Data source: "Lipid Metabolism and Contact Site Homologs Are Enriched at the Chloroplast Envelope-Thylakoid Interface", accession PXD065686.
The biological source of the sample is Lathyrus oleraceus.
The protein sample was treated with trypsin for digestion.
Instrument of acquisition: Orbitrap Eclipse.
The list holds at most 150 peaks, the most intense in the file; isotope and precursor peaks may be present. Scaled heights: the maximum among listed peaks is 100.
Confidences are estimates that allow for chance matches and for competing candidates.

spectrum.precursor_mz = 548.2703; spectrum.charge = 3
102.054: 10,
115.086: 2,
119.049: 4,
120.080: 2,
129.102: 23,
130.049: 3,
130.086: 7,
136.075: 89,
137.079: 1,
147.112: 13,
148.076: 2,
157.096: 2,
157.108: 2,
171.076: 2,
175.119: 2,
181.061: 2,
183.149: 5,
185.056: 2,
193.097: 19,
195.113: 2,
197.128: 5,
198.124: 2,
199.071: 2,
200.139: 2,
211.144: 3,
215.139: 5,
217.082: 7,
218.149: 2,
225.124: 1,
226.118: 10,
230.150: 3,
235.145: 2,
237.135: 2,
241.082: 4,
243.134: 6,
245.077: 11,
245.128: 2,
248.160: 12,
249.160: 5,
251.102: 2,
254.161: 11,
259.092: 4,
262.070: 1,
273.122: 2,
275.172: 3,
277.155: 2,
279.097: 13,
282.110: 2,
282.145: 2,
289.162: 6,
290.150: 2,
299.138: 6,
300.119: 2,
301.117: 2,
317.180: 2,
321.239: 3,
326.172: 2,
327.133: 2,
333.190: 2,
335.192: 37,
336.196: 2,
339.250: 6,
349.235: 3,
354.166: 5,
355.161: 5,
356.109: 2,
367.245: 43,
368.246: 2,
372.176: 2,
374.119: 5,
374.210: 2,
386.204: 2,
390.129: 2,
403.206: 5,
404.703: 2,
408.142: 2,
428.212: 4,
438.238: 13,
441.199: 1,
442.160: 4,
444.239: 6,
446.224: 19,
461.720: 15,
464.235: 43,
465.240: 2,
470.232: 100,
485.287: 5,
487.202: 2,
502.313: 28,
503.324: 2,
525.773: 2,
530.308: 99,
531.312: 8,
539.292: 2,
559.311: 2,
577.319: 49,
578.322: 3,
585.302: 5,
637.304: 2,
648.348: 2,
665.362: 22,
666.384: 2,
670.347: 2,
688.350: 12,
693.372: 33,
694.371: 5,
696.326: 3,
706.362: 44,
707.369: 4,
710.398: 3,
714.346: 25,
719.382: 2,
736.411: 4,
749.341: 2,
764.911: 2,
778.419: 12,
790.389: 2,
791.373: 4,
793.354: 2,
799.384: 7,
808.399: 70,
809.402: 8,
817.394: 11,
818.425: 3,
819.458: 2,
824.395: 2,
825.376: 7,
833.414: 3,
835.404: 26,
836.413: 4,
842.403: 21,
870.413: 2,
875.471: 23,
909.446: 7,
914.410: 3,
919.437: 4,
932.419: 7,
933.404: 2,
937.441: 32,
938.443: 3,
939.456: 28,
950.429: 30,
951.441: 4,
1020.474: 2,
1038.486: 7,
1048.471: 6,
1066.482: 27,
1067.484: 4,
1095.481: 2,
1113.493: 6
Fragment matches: y(1) = 147.11 | y(2) = 248.16 | y(3) = 335.19 | y(4) = 464.24 | y(5) = 577.32 | y(5) 2+ = 289.16 | y(6) = 706.36 | y(7) = 835.40 | y(8) = 950.43 | y(9) = 1113.49 | b(2) = 254.16 | b(3) = 367.25 | b(4) = 530.31 | b(5) = 693.37 | b(6) = 808.40 | b(6) 2+ = 404.70 | b(7) = 937.44 | b(8) = 1066.48 | y(1)-H2O = 129.10 | y(1)-NH3 = 130.09 | y(2)-H2O = 230.15 | y(3)-H2O = 317.18 | y(4)-H2O = 446.22 | y(5)-H2O = 559.31 | y(6)-H2O = 688.35 | y(7)-H2O = 817.39 | y(8)-H2O = 932.42 | y(8)-NH3 = 933.40 | y(9)-H2O = 1095.48 | b(2)-NH3 = 237.14 | b(3)-H2O = 349.24 | b(3)-H2O 2+ = 175.12 | b(6)-H2O = 790.39 | b(6)-NH3 = 791.37 | b(7)-H2O = 919.44 | b(8)-H2O = 1048.47 | a(3) = 339.25 | a(4) = 502.31 | a(7) = 909.45 | a(8) = 1038.49 | int(PI-CO) = 183.15 | int(ES-H2O) = 199.07 | int(PI) = 211.14 | int(EI-CO) = 215.14 | int(ES) = 217.08 | int(EI-H2O) = 225.12 | int(EE-H2O) = 241.08 | int(EI) = 243.13 | int(DE) = 245.08 | int(IY-CO) = 249.16 | int(YD-CO) = 251.10 | int(EE) = 259.09 | int(IY) = 277.16 | int(YD) = 279.10 | int(YY-CO) = 299.14 | int(YY) = 327.13 | int(EEI-H2O) = 354.17 | int(DEE-H2O) = 356.11 | int(EEI) = 372.18 | int(DEE) = 374.12 | int(PIY) = 374.21 | int(YDE-H2O) = 390.13 | int(YDE) = 408.14 | int(YYD) = 442.16 | int(DEEI) = 487.20 | imm(E) = 102.05 | imm(Y) = 136.08 | imm(Y) isotope = 137.08 | y(3) isotope = 336.20 | b(3) isotope = 368.25 | y(4) isotope = 465.24 | b(4) isotope = 531.31 | y(5) isotope = 578.32 | b(5) isotope = 694.37 | y(6) isotope = 707.37 | b(6) isotope = 809.40 | y(7) isotope = 836.41 | b(7) isotope = 938.44 | y(8) isotope = 951.44 | b(8) isotope = 1067.48
Peptide matches: {"RPIYYDEEIESTK": "very strong, 99%"}
Precursor mass error: +0.3 ppm
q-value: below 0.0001
From protein: Uncharacterized protein (KIW84_040770, A0A9D5ANH0)